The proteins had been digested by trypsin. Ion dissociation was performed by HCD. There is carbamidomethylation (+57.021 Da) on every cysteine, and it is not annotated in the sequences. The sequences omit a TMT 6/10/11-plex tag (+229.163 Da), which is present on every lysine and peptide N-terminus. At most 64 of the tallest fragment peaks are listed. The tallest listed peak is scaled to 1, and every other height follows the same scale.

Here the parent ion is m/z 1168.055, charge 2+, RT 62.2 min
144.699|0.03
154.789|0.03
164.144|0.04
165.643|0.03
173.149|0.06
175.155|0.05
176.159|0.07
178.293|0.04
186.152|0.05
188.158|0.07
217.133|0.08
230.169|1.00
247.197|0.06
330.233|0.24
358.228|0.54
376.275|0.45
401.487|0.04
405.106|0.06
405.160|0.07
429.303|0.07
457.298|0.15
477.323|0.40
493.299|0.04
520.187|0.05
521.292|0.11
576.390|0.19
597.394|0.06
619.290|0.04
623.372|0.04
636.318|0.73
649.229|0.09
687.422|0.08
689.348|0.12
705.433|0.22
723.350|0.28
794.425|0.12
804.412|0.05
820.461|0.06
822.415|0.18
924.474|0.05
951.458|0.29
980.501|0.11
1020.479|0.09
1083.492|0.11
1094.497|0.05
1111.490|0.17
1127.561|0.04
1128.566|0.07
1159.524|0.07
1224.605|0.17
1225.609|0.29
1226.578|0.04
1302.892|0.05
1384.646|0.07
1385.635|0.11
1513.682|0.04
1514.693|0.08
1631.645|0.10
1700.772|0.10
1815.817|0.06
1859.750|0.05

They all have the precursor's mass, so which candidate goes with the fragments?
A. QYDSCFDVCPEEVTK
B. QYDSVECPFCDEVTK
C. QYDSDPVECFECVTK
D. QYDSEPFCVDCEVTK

B, that is, QYDSVECPFCDEVTK. b and y ions with a match: 8 for A, 17 for B, 7 for C and 9 for D.

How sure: 99%
Annotated peaks:
ion	m/z
cleaved tag	230.169
a1	330.233
b1	358.228
y1	376.275
internal-CDE	405.106
internal-CPF	405.160
y2	477.323
a2	493.299
internal-PFCD	520.187
b2	521.292
y3	576.390
b3-NH3	619.290
b3	636.318
internal-PFCDE	649.229
y4-H2O	687.422
y4	705.433
b4	723.350
a5	794.425
b5-H2O	804.412
y5	820.461
b5	822.415
b6	951.458
y6	980.501
a7	1083.492
b7	1111.490
y7	1127.561
y8	1224.605
y9	1384.646
y10	1513.682
y10 13C	1514.693